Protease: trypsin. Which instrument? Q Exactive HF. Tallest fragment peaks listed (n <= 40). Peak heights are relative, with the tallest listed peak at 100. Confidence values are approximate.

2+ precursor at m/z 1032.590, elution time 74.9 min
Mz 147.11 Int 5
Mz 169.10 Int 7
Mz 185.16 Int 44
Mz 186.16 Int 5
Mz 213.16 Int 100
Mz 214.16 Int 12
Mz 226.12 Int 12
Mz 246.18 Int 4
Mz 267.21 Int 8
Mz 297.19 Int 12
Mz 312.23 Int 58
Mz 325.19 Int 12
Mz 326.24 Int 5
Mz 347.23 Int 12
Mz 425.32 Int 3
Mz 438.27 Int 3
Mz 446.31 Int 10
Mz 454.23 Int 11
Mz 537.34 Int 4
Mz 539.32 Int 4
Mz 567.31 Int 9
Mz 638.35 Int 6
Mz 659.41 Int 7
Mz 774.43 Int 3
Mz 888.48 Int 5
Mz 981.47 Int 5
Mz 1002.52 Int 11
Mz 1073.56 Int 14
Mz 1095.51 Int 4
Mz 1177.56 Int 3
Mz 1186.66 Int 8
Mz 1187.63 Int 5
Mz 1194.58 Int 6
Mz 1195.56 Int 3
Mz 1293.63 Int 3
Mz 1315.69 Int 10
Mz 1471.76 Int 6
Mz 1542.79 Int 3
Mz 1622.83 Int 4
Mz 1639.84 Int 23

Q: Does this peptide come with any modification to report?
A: Negative.

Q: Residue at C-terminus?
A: Lysine (K).

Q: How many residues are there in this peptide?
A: The peptide has 20 residues.

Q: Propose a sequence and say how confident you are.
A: VIVLPAGVELANNDNVVTVK
ID confidence: near certain

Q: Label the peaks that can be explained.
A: y1 at 147.11, a2 at 185.16, b2 at 213.16, PAG internal at 226.12, y2 at 246.18, b3 at 312.23, y3 at 347.23, PAGVE internal at 454.23, PAGVEL internal at 567.31, y6 at 659.41, y7 at 774.43, y8 at 888.48, y9 at 1002.52, y10 at 1073.56, y11 at 1186.66, y12 at 1315.69, y14 at 1471.76, y15 at 1542.79, y16-NH3 at 1622.83, y16 at 1639.84

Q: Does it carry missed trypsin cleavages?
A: It has none.

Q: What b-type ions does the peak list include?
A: b2 and b3.

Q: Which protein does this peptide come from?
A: Large ribosomal subunit protein uL6 (rplF, Q97SU7), residues 8 to 27.